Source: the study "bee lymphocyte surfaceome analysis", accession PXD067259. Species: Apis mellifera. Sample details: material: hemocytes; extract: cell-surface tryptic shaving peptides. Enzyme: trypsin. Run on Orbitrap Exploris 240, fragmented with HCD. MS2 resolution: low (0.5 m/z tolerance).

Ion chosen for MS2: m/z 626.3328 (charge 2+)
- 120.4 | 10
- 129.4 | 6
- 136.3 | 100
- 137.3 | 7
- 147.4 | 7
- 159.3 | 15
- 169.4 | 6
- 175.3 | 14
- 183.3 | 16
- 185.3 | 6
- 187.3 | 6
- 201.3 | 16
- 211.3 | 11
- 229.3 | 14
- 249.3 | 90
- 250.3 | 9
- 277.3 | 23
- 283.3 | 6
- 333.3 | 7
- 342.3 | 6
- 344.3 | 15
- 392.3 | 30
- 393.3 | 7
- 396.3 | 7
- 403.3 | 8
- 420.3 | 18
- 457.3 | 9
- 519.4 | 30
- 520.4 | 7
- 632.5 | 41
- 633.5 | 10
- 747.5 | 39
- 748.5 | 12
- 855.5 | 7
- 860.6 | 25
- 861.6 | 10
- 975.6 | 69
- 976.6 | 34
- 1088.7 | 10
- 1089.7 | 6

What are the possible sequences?
* YLDLDIVSGTR (99%)

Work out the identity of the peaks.
y(1) = 175.3, a(2) = 249.3, b(2) = 277.3, y(3) = 333.3, b(3) = 392.3, b(3)+i = 393.3, y(4)-NH3 = 403.3, y(4) = 420.3, y(5) = 519.4, y(5)+i = 520.4, y(6) = 632.5, y(6)+i = 633.5, y(7) = 747.5, y(7)+i = 748.5, y(8) = 860.6, y(8)+i = 861.6, y(9) = 975.6, y(10) = 1088.7, y(10)+i = 1089.7

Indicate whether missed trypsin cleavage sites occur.
No missed sites.